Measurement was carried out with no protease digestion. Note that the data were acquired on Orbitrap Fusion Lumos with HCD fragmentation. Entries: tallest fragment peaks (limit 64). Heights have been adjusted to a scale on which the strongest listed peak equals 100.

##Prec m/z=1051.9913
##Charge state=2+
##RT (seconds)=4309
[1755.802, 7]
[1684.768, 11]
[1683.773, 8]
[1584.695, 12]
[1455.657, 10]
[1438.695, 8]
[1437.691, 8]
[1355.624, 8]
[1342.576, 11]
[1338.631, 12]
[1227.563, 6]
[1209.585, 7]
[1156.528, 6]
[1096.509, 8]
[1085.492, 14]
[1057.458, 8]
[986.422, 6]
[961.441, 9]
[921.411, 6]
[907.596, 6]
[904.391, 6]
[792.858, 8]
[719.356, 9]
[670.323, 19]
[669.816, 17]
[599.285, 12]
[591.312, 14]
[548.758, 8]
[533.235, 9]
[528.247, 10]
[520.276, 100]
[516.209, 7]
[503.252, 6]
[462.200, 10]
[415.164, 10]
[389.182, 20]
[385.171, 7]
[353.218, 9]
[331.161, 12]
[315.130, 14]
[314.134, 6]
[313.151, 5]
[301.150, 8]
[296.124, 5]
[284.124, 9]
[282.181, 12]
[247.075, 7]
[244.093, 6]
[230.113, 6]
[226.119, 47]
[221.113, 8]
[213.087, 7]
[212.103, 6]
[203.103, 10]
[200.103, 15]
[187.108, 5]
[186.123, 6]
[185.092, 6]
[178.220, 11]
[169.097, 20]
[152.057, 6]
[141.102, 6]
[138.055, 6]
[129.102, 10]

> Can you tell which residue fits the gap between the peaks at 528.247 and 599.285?
The distance between the peaks is 71.038, which fits the residue mass of alanine (A), 71.037.

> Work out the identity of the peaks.
221.11 → y2 +TT
247.08 → b2 +MD
415.16 → b4 +PA
528.25 → b5 +L
599.29 → b6 +A
670.32 → b7 +A
961.44 → b9 +QY
1227.56 → b11 +EH
1342.58 → b12 +D
1455.66 → b13 +L
1584.70 → b14 +E
792.86 → b14++
1683.77 → b15 +V
203.10 → y2-H2O
331.16 → y3-H2O
282.18 → int(PAL)
284.12 → int(DPA)
301.15 → int(AQT)
353.22 → int(PALA)
1684.77 → b15 isotope

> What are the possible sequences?
  MDPALAAQYEHDLEVAQTT, probability 99%

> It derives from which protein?
GTP-binding nuclear protein Ran (RAN, P62826), residues 189 to 207.

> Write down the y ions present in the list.
y2.

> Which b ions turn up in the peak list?
b2, b4, b5, b6, b7, b9, b11, b12, b13, b14 and b15.

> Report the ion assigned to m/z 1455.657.
m/z 1455.657 represents b13, namely the first 13 residues (MDPALAAQYEHDL), charge 1+.